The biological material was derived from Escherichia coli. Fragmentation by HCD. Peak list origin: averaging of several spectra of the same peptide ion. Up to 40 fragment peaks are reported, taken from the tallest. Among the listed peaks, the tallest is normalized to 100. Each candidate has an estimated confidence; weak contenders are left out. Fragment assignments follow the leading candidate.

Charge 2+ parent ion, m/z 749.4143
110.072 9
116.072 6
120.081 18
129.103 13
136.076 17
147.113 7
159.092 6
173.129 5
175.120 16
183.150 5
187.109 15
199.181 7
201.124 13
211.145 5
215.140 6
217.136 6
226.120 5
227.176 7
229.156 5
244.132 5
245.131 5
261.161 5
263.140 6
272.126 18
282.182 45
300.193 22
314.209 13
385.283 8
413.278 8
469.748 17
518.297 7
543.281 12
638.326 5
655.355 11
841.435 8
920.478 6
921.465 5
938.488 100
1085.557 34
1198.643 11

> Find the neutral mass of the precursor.
Multiplying (m/z − 1.00728) by 2 gives a neutral mass of 1496.814 Da.

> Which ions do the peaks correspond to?
y1 (175.120), y4 (518.297), y5 (655.355), y6 (841.435), y7 (938.488), y7^2 (469.748), y8 (1085.557), y8^2 (543.281), y9 (1198.643), b2 (187.109), b3 (300.193), b4 (413.278), y5-17 (638.326), y7-18 (920.478), y7-17 (921.465), b3-18 (282.182), a4 (385.283), internal-SL-28 (173.129), internal-LL-28 (199.181), internal-SL (201.124), internal-TL (215.140), internal-FP-28 (217.136), internal-LL (227.176), internal-FP (245.131), internal-LF (261.161), internal-SLL (314.209), Imm-H (110.072), Imm-F (120.081), Imm-W (159.092)

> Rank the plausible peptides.
1) VSLLFPWHTLER (confident, 99%)